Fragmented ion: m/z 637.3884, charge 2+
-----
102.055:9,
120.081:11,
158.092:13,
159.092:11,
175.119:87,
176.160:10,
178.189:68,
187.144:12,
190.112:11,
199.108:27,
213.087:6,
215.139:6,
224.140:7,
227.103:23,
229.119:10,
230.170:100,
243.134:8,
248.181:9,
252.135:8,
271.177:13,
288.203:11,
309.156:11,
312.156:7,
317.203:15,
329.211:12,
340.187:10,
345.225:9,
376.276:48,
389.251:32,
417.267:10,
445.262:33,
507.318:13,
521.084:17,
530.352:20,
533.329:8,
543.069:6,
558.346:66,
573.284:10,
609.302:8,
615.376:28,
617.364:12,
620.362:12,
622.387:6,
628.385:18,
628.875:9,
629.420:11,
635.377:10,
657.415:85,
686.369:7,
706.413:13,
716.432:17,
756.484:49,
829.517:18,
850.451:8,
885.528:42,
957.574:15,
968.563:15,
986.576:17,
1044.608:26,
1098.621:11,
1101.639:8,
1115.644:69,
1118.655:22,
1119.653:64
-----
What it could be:
- [+229.1629]-SQLVVETIR	confident
Calculated monoisotopic mass: 1272.7604 Da | Share of listed intensity explained: 54% | Bond coverage: 8 of 8 | Source protein: Histone H1.10 (H1-10, Q92522) | Position in protein: 49-57 | Observed mass: 1272.762 Da
Explained peaks: 102.06 [imm E]; 158.09 [y1-NH3]; 175.12 [y1]; 187.14 [int(TI-CO)]; 215.14 [int(TI)]; 229.12 [int(VE)]; 230.17 [intact tag]; 271.18 [y2-NH3]; 288.20 [y2]; 317.20 [b1]; 389.25 [y3]; 417.27 [a2]; 445.26 [b2]; 530.35 [a3]; 558.35 [b3]; 617.36 [y5]; 628.39 [prec-H2O²⁺]; 628.88 [prec-NH3²⁺]; 629.42 [a4]; 657.42 [b4]; 716.43 [y6]; 756.48 [b5]; 829.52 [y7]; 885.53 [b6]; 957.57 [y8]; 968.56 [b7-H2O]; 986.58 [b7]

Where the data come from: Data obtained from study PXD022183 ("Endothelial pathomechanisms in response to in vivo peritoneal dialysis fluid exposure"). Sampled organism(s): Homo sapiens. Proteins were digested with trypsin. Instrument: Q Exactive, HCD.